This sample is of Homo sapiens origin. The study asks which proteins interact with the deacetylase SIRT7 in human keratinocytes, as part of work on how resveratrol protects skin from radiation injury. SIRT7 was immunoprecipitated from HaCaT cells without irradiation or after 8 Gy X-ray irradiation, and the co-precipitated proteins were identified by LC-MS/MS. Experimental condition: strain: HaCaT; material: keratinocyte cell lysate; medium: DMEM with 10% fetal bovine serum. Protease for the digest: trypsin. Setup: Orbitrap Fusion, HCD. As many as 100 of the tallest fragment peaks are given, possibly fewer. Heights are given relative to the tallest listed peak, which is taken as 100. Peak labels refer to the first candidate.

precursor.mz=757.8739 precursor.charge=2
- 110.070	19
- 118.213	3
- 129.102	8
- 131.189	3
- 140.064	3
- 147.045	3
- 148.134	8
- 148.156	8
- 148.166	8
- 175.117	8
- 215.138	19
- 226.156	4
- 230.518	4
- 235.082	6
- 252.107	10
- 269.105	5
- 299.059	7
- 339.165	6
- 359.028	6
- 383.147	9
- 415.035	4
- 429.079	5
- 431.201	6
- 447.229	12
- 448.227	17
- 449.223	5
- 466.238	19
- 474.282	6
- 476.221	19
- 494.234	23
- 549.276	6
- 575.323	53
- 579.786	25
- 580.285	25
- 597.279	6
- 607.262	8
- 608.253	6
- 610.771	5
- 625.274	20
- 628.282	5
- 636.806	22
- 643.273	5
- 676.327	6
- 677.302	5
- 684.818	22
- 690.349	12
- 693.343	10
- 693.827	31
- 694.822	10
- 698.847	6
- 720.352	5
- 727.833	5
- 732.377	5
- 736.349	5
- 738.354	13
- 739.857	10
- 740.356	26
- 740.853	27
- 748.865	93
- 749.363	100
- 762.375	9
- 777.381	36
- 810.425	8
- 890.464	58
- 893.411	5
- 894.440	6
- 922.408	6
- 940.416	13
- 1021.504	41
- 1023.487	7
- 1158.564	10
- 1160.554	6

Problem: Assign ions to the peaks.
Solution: 575.323 y5; 690.349 y6 +D; 777.381 y7 +S; 890.464 y8 +L; 1021.504 y9 +M; 1158.564 y10 +H; 579.786 y10++; 636.806 y11++ +N; 693.343 y12++ +L; 494.234 b4; 625.274 b5 +M; 738.354 b6 +L; 940.416 b8 +SD; 684.818 b12++; 129.102 y1-H2O; 339.165 b3-H2O; 476.221 b4-H2O; 607.262 b5-H2O; 608.253 b5-NH3; 720.352 b6-H2O; 922.408 b8-H2O; 215.138 a2; 466.238 a4; 597.279 a5; 748.865 parent-H2O++; 749.363 parent-NH3++; 252.107 int NH; 269.105 int HM; 383.147 int NHM; 110.070 Imm-H; 580.285 y10++ iso1

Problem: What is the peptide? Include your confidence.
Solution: ELNHMLSDTGNRK (prob. 99%)

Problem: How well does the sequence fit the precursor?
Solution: Computed m/z 757.8726, giving +1.7 ppm error.

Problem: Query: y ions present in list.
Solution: y5, y6, y7, y8, y9, y10, y11 and y12.

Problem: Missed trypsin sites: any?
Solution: 1: after R12.

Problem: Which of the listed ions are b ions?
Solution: b4, b5, b6, b8 and b12.